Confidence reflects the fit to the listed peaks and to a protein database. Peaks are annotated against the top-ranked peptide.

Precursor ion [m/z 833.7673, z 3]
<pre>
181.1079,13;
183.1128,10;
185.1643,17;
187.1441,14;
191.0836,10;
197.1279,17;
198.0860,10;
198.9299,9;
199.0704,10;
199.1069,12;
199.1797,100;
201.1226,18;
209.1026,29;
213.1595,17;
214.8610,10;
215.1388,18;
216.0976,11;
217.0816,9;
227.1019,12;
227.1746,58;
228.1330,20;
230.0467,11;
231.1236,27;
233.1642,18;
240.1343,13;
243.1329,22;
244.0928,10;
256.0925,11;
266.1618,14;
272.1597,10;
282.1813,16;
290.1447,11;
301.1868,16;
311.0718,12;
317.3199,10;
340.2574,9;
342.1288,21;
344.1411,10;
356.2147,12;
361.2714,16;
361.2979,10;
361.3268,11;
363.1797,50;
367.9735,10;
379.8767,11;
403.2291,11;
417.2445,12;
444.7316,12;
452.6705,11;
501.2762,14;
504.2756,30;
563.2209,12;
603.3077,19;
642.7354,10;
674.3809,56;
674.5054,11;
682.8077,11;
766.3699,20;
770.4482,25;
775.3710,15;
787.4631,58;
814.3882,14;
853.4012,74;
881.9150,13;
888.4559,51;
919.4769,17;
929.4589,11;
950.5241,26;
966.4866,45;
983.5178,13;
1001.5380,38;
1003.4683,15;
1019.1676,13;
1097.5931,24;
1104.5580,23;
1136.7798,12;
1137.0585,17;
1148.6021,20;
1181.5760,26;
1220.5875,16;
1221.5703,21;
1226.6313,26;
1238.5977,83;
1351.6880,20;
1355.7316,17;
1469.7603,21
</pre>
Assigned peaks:
266.16,b2
282.18,int. PAL
342.13,int. PED
417.24,y3
444.73,b8++
501.28,b9++
603.31,y5
766.37,y6
775.37,b7
853.40,y7
888.46,b8
966.49,y8
1001.54,b9
1148.60,b10
1181.58,y10
1220.59,y11-H2O
1221.57,y11-NH3
1238.60,y11
1351.69,y12
First choice: KHPEDPALLFLGNTISYGELER - high
Formula: C113H175N29O35
Monoisotopic mass: 2498.2805 Da
Share of listed intensity explained: 30%
Bond coverage: 12 of 21
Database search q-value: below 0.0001
From protein: Long-chain-fatty-acid--CoA ligase (fadD, Q8KGC2)
Order not fixed by the main ion series: K1-H2, P3-A7, N13-T14, G18-E19, L20-R22

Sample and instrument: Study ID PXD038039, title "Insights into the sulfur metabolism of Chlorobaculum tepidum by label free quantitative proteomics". The sample was sourced from Chlorobaculum tepidum TLS. Protein cleavage by trypsin. Fragmentation by HCD.